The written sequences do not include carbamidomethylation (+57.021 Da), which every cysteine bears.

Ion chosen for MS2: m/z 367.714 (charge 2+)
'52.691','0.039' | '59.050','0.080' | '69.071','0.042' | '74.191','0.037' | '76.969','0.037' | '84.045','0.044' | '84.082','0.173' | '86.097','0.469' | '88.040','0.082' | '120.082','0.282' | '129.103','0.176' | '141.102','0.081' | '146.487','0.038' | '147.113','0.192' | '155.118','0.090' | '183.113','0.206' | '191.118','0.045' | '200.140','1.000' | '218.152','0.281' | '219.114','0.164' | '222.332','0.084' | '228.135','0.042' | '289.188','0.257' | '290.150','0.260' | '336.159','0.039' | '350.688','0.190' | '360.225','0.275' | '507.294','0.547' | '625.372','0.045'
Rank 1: NIFAAAK
Conf.: confident
Elemental formula: C34H55N9O9
Monoisotopic mass: 733.4123 Da
Explained intensity: 79%
Measured neutral mass: 733.413 Da
Assigned peaks:
147.11 → y1
218.15 → y2
289.19 → y3
360.23 → y4
507.29 → y5
228.14 → b2
129.10 → y1-H2O
200.14 → a2
191.12 → internal FA-CO
219.11 → internal FA
290.15 → internal FAA
84.08 → Imm-K-NH3
86.10 → Imm-L/I
120.08 → Imm-F

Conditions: Sample species: Verticillium dahliae JR2. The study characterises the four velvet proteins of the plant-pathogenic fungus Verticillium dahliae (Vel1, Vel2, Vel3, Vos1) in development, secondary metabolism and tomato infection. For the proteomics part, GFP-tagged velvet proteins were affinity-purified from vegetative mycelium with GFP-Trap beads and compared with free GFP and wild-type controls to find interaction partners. Sample details: strain: JR2; material: mycelium; medium: potato dextrose medium; time: 72 h growth; extract: GFP-Trap affinity pull-down. Proteolysis was carried out with trypsin. MS used: Q Exactive HF. Peaks come from MaxQuant's processed lists, in which most multiply charged fragments are given as 1+.